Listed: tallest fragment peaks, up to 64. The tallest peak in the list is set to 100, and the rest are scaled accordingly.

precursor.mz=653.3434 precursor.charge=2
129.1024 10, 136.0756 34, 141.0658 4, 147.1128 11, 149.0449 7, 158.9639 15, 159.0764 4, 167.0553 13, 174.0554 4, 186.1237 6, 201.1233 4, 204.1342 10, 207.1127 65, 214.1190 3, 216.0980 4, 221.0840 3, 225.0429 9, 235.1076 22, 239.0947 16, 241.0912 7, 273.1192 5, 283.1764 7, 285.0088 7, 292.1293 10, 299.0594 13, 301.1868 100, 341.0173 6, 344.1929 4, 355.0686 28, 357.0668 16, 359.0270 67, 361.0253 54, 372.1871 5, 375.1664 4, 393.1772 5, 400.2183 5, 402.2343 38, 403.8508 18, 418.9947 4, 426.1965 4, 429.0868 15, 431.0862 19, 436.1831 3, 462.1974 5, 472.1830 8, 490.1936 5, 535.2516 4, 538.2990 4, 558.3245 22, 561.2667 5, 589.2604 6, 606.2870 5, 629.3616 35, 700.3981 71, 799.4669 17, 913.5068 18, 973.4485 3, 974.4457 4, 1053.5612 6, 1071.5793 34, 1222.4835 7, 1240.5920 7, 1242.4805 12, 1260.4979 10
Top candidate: AYGTNVAAGVTPGK
ID confidence: very strong, 99%
Explained intensity: 59% | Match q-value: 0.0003 | From protein: Succinyl-CoA ligase (ADP-forming) alpha subunit (sucD, A0A060HH43) | Protein's organism: Nitrososphaera viennensis | Precursor neutral mass: 1304.672 Da | Residues the ladder does not order: A1-Y2, G9-V10
Peaks accounted for: 301.1868: y3+ | 700.3981: y8+ | 207.1127: a2+ | 402.2343: y4+ | 629.3616: y7+ | 136.0756: immonium Y | 1071.5793: y12+ | 558.3245: y6+ | 235.1076: b2+ | 913.5068: y10+ | 799.4669: y9+ | 147.1128: y1+ | 129.1024: y1-H2O+ | 292.1293: b3+ | 204.1342: y2+ | 283.1764: y3-H2O+ | 589.2604: b6-NH3+ | 1053.5612: y12-H2O+ | 186.1237: y2-H2O+ | 490.1936: b5-NH3+ | 372.1871: int. GTNV | 606.2870: b6+ | 393.1772: b4+ | 273.1192: int. GTN | 375.1664: b4-H2O+ | 216.0980: int. TN | 201.1233: int. VT | 159.0764: int. GT | 141.0658: int. GT-H2O | 214.1190: int. NV | 436.1831: int. YGTN

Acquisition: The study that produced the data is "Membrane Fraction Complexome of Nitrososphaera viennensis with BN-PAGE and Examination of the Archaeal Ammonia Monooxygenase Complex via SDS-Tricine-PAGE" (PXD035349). The sample under study is from Nitrososphaera viennensis EN76. The sample: strain: EN76; material: membrane fraction; medium: freshwater medium with ammonium chloride and pyruvate; setting: continuous bioreactor culture; extract: n-dodecyl-beta-D-maltoside solubilised membrane proteins, gel bands. Digested with trypsin. Instrument | Q Exactive HF. Fragments with a clear isotope pattern were recalculated as singly charged ions.